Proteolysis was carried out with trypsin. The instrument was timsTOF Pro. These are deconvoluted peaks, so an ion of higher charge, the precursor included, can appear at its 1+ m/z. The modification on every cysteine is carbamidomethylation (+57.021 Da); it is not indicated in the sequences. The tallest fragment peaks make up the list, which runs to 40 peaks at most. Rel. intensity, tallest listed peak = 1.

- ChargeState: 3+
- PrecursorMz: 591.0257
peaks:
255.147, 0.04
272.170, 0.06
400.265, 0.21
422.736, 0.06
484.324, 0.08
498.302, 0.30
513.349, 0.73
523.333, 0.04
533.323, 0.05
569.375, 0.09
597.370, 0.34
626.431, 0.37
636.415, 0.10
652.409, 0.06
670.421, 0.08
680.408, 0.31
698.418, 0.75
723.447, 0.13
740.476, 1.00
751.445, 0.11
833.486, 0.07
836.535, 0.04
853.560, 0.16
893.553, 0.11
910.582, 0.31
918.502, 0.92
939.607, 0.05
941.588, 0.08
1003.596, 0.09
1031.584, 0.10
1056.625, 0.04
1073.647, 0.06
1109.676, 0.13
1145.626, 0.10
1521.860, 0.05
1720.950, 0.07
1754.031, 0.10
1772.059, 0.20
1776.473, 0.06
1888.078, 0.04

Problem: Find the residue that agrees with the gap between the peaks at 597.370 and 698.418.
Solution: The difference is 101.048, which corresponds to threonine (T), residue mass 101.048.

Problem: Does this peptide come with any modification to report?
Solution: No, none to report.

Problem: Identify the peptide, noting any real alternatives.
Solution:
1. RVLEVTYGINIIKPR: 0.99

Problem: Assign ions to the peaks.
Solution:
| m/z | ion |
|---|---|
| 740.476 | y6 |
| 918.502 | b8 |
| 698.418 | b6 |
| 513.349 | y4 |
| 626.431 | y5 |
| 597.370 | b5 |
| 680.408 | b6-H2O |
| 910.582 | y8 |
| 498.302 | b4 |
| 400.265 | y3 |
| 853.560 | y7 |
| 723.447 | y6-NH3 |
| 893.553 | y8-NH3 |
| 1031.584 | b9 |
| 1145.626 | b10 |
| 1003.596 | a9 |
| 569.375 | a5 |
| 670.421 | a6 |
| 272.170 | y2 |
| 1073.647 | y9 |
| 836.535 | y7-NH3 |
| 255.147 | y2-NH3 |
| 1056.625 | y9-NH3 |

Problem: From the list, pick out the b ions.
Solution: b4, b5, b6, b8, b9 and b10.